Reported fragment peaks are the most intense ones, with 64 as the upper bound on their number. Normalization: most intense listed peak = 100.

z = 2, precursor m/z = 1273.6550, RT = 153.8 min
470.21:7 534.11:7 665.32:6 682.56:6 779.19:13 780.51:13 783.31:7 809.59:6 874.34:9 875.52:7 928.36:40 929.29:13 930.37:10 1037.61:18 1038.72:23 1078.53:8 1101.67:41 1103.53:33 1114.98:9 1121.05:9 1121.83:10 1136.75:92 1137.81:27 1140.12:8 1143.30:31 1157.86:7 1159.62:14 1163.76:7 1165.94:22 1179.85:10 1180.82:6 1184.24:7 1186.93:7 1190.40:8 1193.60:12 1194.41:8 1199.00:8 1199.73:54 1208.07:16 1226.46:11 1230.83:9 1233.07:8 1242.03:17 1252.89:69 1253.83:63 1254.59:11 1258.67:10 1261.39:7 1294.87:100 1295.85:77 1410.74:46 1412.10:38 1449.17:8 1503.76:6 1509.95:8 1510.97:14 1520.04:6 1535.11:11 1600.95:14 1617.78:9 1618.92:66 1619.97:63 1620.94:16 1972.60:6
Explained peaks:
874.34 b6
875.52 b6 iso1
928.36 y8
929.29 y8 iso1
1037.61 b7
1136.75 b8
1137.81 b8 iso1
1193.60 b9
1194.41 b9 iso1
1252.89 y11
1253.83 y11 iso1
1294.87 b10
1295.85 b10 iso1
1410.74 y13
1509.95 y14
1520.04 b12
1600.95 b13-H2O
1618.92 b13
1619.97 b13 iso1
Proposed peptide: (tmt)-LNC(cam)GEAYVGTPQVPEENITIL
ID confidence: probable
Elemental formula: C109[13C]4H181N26[15N]O37S
Calculated mass: 2545.2937 Da
Precursor error: +0.7 ppm
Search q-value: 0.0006
Protein: Maspardin (PAPYR_4260, A0ABQ8UPT6)
Position in protein: 206-226
Organism: Paratrimastix pyriformis
Precursor neutral mass: 2545.295 Da
Order not fixed by the main ion series: L1-A6, P11-Q12, P14-L21

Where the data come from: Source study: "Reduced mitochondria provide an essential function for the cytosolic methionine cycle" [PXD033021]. Sample: Paratrimastix pyriformis. Experimental condition: material: cells; tmt channels: differential centrifugation subcellular fractions (LOPIT). Protein digestion was performed with trypsin. Spectra from Orbitrap Fusion, fragmentation method CID. The fragment scans are low resolution (about ±0.5 m/z).